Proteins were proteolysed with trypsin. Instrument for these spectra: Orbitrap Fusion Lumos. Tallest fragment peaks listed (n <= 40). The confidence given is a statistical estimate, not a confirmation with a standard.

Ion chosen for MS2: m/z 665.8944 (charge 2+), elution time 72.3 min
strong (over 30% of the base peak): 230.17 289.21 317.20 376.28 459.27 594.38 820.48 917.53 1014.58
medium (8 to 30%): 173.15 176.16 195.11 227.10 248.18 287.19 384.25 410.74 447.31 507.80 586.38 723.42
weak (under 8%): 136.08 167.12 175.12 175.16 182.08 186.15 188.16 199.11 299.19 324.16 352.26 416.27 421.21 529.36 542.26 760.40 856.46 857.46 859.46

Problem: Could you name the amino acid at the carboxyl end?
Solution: Lysine (K).

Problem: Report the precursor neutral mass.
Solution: Taking the proton mass 1.00728 off the m/z and then multiplying by 2 gives 1329.774 Da.

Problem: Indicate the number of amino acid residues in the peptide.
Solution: It has 8 residues.

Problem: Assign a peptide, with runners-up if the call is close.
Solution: [TMT6plex]-SPPPEFAK[TMT6plex] - 0.99

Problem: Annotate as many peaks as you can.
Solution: [(376.28, "y1"), (447.31, "y2"), (594.38, "y3"), (723.42, "y4"), (820.48, "y5"), (410.74, "y5^2"), (917.53, "y6"), (459.27, "y6^2"), (1014.58, "y7"), (507.80, "y7^2"), (317.20, "b1"), (289.21, "a1"), (167.12, "internal PP-CO"), (195.11, "internal PP"), (199.11, "internal PE-CO"), (227.10, "internal PE"), (324.16, "internal PPE"), (421.21, "internal PPPE"), (542.26, "internal PPEFA"), (230.17, "tag ion")]

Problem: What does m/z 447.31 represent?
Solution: m/z 447.31 is y2: the last 2 residues (AK), charge 1+.

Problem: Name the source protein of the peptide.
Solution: Importin subunit alpha-5 (Kpna1, Q60960), residues 244 to 251.

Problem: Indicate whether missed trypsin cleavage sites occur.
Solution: Count: 0.

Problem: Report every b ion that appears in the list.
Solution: b1.